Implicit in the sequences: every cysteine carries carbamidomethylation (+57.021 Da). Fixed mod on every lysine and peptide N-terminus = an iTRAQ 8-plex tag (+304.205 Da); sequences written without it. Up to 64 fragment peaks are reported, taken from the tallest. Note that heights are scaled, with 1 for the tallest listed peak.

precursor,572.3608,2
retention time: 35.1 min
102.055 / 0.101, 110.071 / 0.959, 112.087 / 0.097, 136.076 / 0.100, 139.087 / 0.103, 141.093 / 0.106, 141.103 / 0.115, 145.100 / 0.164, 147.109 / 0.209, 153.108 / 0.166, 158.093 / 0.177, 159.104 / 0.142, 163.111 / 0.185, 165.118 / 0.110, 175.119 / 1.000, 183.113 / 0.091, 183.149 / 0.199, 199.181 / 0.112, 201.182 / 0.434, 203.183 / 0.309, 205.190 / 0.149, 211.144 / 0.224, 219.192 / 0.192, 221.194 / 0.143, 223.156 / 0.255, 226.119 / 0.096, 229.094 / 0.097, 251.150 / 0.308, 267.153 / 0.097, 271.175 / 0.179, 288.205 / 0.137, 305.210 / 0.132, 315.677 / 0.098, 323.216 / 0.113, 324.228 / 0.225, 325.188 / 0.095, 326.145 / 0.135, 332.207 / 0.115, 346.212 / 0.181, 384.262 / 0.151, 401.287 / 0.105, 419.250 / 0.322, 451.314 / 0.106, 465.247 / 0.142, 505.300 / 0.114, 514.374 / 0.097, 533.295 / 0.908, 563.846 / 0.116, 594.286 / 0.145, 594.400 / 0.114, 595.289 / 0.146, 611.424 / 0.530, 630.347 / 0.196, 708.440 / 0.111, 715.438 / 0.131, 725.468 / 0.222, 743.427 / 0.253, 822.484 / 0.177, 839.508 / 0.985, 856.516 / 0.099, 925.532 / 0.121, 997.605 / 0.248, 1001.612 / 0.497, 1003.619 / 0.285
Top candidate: NNPILLR (99%)
Formula: C44[13C]7H90N15[15N]O13
Theoretical neutral mass: 1142.7078 Da
Mass error: -0.7 ppm
Matched intensity: 49%
Cleavages seen: 6 of 6
Observed mass: 1142.707 Da
Fragment annotation: 175.119: y1 | 288.205: y2 | 401.287: y3 | 514.374: y4 | 611.424: y5 | 725.468: y6 | 419.250: b1 | 533.295: b2 | 630.347: b3 | 743.427: b4 | 856.516: b5 | 158.093: y1-17 | 271.175: y2-17 | 384.262: y3-17 | 594.400: y5-17 | 708.440: y6-17 | 839.508: b5-17 | 505.300: a2 | 715.438: a4 | 563.846: precursor-17(2+) | 183.149: internal PI-28 | 211.144: internal PI | 324.228: internal PIL | 325.188: internal NPI | 112.087: imm. R-17 | 305.210: whole tag

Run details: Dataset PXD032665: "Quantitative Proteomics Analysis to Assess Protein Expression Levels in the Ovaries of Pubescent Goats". Organism of origin: Capra hircus. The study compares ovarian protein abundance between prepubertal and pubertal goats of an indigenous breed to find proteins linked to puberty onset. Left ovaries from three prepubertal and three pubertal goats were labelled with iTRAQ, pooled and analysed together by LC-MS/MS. Experimental condition: strain: Anhui white goat; material: ovary; itraq mix: prepubertal and pubertal ovaries. The digest was prepared with trypsin. The mass spectrometer was Q Exactive HF.